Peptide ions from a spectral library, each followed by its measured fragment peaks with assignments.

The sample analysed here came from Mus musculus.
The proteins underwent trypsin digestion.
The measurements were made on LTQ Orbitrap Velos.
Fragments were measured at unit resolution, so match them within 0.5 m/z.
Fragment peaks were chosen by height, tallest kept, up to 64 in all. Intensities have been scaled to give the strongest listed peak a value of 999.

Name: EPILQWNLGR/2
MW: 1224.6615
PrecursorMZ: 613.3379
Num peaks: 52
175.2 17 y1
199.2 13 a2
209.3 14
213.3 13
221.3 11
227.3 18
232.2 75 y2
233.3 24
242.2 66
243.2 23
294.3 95
322.4 58 b3-H2O
345.3 85 y3
355.4 66
407.4 165
435.3 275 b4-H2O
442.3 58 y4-NH3
443.7 58
459.4 352 y4
460.4 85 y4 isotope
523.4 59
563.4 228 b5-H2O
564.4 58
576.2 55
578.5 47
586.9 58
628.5 35 y5-NH3
645.4 999 y5
646.4 281 y5 isotope
684.6 30
685.5 27
704.6 31
749.5 269 b6-H2O
750.5 79
751.2 45
756.6 105
773.5 393 y6
774.5 137 y6 isotope
839.8 32
841.8 24
869.7 36 y7-NH3
886.6 165 y7
887.6 85 y7 isotope
940.8 14
942.7 20
976.7 115 b8-H2O
977.7 39
997.7 18
999.6 19
1016.7 24
1054.7 12
1055.8 18
Probability: 99%